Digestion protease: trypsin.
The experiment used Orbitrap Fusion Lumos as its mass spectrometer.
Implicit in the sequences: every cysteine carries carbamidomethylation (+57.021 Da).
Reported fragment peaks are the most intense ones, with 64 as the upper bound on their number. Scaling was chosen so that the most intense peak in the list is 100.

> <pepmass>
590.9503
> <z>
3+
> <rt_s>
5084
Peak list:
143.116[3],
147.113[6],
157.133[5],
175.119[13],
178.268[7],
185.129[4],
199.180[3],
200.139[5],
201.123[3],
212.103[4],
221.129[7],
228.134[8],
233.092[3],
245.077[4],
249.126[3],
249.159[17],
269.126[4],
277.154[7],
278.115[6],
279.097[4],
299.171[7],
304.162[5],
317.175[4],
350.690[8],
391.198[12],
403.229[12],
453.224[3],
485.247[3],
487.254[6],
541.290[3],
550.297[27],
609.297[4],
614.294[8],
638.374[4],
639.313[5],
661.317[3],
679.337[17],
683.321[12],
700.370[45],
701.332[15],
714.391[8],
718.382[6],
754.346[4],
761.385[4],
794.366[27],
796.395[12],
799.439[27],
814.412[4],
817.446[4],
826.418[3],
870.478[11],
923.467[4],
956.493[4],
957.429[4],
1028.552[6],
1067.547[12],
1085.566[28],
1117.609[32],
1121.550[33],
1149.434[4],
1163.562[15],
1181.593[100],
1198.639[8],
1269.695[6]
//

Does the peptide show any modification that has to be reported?
No.

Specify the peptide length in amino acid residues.
The peptide has 14 residues.

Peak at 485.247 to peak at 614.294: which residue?
Gap of 129.047 observed, consistent with residue mass 129.043 for glutamate (E).

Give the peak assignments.
175.119	y1+
221.129	a2+
249.126	b2+
304.162	y2+
403.229	y3+
485.247	b4+
550.297	y4+
614.294	b5+
679.337	y5+
683.321	b6-H2O+
701.332	b6+
794.366	y6+
796.395	b7-H2O+
814.412	b7+
957.429	y7+

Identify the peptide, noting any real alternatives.
TFVHESIYDEFVER
Est. probability: 0.99

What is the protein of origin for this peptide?
Aldehyde dehydrogenase domain-containing protein (g.37477, A0A1B6H0R1, Cuerna arida), residues 322 to 335.

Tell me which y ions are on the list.
y1, y2, y3, y4, y5, y6 and y7.